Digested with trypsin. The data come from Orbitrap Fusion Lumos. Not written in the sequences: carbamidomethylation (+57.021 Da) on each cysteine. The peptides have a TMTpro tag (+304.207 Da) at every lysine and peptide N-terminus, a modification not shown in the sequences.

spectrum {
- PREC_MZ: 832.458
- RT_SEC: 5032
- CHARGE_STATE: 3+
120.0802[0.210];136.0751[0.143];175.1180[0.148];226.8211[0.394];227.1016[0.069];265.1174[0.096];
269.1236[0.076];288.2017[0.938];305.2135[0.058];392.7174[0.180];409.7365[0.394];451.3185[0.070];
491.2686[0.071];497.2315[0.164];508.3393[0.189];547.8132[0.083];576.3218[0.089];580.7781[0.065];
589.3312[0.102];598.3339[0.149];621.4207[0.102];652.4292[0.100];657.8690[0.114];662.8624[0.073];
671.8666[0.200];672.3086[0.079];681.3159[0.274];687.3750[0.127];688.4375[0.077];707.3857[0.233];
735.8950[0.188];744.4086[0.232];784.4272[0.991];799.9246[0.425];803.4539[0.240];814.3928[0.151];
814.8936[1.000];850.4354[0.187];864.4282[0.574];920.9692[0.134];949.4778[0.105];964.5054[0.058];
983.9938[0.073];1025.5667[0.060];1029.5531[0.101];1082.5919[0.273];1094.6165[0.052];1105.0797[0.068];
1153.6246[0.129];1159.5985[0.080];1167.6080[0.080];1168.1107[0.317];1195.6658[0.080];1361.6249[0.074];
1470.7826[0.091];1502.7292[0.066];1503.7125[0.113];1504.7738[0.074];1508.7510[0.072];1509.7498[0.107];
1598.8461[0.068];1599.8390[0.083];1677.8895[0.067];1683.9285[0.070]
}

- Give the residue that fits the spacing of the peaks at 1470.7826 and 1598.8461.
  The difference is 128.0635, which corresponds to glutamine (Q), residue mass 128.0586.

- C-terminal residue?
  Arginine [R].

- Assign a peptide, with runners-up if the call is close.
  IREDYLTFAGQLPGNLDIR
Confidence: confident

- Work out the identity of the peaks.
  imm F: 120.0802
imm Y: 136.0751
y1: 175.1180
int. PGN: 269.1236
y2: 288.2017
tag ion: 305.2135
y7²⁺: 392.7174
b4²⁺: 409.7365
b5²⁺: 491.2686
int. PGNLD: 497.2315
b6²⁺: 547.8132
b7-H2O²⁺: 589.3312
b7²⁺: 598.3339
b8-H2O²⁺: 662.8624
b8²⁺: 671.8666
y6: 687.3750
b9²⁺: 707.3857
b10²⁺: 735.8950
y7: 784.4272
b11²⁺: 799.9246
b5-NH3: 964.5054
y9: 1025.5667
y10: 1082.5919
b6: 1094.6165
y11: 1153.6246
b7: 1195.6658
b10: 1470.7826
b11: 1598.8461
b11 M+1: 1599.8390
y15: 1677.8895

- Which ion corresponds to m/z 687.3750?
  The signal at m/z 687.3750 corresponds to y6, namely the last 6 residues (GNLDIR), charge 1+.

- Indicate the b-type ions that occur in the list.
  b4, b5, b6, b7, b8, b9, b10 and b11.

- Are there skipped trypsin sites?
  1 missed, following R2.

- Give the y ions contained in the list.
  y1, y2, y6, y7, y9, y10, y11 and y15.